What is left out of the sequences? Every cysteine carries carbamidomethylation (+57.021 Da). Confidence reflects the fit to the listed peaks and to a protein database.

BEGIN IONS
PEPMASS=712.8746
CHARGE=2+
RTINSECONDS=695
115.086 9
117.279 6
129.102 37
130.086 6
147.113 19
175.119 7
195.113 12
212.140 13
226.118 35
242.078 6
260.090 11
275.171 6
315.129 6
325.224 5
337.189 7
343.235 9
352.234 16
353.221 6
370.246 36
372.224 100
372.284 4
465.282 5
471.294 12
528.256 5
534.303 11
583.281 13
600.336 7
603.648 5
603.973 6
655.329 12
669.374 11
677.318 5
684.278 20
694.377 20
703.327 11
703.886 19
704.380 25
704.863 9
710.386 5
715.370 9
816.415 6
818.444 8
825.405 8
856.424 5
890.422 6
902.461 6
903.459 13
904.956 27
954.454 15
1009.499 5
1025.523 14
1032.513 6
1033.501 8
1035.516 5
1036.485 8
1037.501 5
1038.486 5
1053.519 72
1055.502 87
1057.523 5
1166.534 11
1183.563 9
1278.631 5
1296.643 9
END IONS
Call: KLQPQDDEVPQK
Confidence in the match: high, 99%
Chemical formula: C61H101N17O22
Mass error: +2.8 ppm
Bond coverage: 9 of 11
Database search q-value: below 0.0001
Source protein: mRNA cap guanine-N(7) methyltransferase (Rnmt, Q9D0L8)
Residues whose order the peaks leave open: P4-D6
Peak labels: y1-H2O+ = 129.102, y1-NH3+ = 130.086, y1+ = 147.113, int QP = 226.118, y2+ = 275.171, b3-H2O+ = 352.234, b3-NH3+ = 353.221, b3+ = 370.246, y3+ = 372.224, y4+ = 471.294, y9++ = 528.256, y10-H2O++ = 583.281, y5+ = 600.336, b6+ = 710.386, y6+ = 715.370, b7+ = 825.405, b8+ = 954.454, a9+ = 1025.523, b9-H2O+ = 1035.516, b9-NH3+ = 1036.485, y9-H2O+ = 1037.501, y9-NH3+ = 1038.486, b9+ = 1053.519, y9+ = 1055.502, y10-NH3+ = 1166.534, y10+ = 1183.563, b11+ = 1278.631, y11+ = 1296.643

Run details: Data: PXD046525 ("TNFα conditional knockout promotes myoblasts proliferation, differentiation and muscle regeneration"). Taxon: Mus musculus. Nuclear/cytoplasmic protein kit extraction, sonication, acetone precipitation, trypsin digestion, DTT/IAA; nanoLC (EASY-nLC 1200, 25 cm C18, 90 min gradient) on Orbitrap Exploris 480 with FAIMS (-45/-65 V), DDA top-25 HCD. Experimental condition: material: primary myoblasts; genotype: floxed control (Tnf flox); time: 2 days differentiation; extract: nuclear protein fraction. The proteins were cleaved with trypsin. For these measurements the instrument was Orbitrap Exploris 480 and fragmentation was done by HCD.